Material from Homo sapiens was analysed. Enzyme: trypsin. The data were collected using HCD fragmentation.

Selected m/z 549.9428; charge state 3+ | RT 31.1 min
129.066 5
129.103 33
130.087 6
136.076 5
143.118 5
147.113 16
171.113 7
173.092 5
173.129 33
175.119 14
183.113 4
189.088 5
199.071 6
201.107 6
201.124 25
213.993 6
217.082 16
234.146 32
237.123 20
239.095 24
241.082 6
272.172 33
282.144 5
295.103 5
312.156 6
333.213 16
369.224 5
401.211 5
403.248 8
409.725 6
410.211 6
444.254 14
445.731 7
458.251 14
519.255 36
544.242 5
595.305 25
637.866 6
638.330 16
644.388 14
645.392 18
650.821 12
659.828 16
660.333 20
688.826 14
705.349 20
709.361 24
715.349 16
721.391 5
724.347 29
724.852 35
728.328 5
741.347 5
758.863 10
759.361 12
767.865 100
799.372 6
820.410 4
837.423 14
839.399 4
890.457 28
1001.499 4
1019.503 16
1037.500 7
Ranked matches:
1) LSEEGLEGKEQDVSK: near certain, 99%
PTMs: none; Chemical formula: C68H114N18O29; Calculated monoisotopic mass: 1646.7999 Da; Precursor error: +4.0 ppm; Explained intensity: 60%; Bonds covered: 10 of 14; Species: Homo sapiens; Observed mass: 1646.807 Da; Residues whose order the peaks leave open: G5-L6, G8-K9, E10-D12
Labelled peaks:
147.11,y1 +K
234.15,y2 +S
333.21,y3 +V
705.35,y6 +EQD
890.46,y8 +GK
445.73,y8²⁺
1019.50,y9 +E
595.31,y11²⁺ +GL
659.83,y12²⁺ +E
724.35,y13²⁺ +E
767.87,y14²⁺ +S
201.12,b2 +LS
129.10,y1-H2O
130.09,y1-NH3
1001.50,y9-H2O
650.82,y12-H2O²⁺
715.35,y13-H2O²⁺
758.86,y14-H2O²⁺
759.36,y14-NH3²⁺
183.11,b2-H2O
312.16,b3-H2O
173.13,a2
143.12,internal GL-CO
171.11,internal GL
189.09,internal SE-CO
199.07,internal SE-H2O
217.08,internal SE
660.33,y12²⁺ M+1
724.85,y13²⁺ M+1